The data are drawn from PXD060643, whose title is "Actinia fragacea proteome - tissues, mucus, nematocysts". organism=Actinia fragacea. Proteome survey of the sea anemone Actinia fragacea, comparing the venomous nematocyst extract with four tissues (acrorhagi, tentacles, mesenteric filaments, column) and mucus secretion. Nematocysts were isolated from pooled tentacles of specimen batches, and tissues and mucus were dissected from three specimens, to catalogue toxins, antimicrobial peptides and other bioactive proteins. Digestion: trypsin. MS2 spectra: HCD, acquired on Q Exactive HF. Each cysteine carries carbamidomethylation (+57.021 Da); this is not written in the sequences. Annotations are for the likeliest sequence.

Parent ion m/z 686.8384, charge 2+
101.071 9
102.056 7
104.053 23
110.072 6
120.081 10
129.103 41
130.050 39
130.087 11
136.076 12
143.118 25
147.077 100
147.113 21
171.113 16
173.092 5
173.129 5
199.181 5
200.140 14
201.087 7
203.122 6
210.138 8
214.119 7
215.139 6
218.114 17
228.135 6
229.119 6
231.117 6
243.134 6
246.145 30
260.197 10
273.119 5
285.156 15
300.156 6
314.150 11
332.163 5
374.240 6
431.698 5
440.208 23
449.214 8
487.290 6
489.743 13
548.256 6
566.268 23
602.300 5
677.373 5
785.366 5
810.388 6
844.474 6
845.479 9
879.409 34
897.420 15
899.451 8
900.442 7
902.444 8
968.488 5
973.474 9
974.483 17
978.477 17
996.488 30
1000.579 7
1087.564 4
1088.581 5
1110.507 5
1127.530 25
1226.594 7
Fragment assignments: y1 +Q = 147.077; y2 +V = 246.145; b5 = 566.268; b6^2 +P = 332.163; b7 +F = 810.388; b8 +S = 897.420; b8^2 = 449.214; b9 +V = 996.488; b10 +M = 1127.530; b11 +V = 1226.594; y1-17 = 130.050; y2-18 = 228.135; y2-17 = 229.119; b5-18 = 548.256; b8-18 = 879.409; b8-18^2 = 440.208; b9-18 = 978.477; b9-18^2 = 489.743; b10-17 = 1110.507; a9 = 968.488; internal VM-28 = 203.122; internal VM = 231.117; immonium Q = 101.071; immonium M = 104.053; immonium H = 110.072; immonium F = 120.081
Shortlist:
#1 HVQNSPFSVMVQ, 0.99
Bond coverage: 7 of 11
Termini: one end was not made by the enzyme
Stretches of unproven order: H1-S5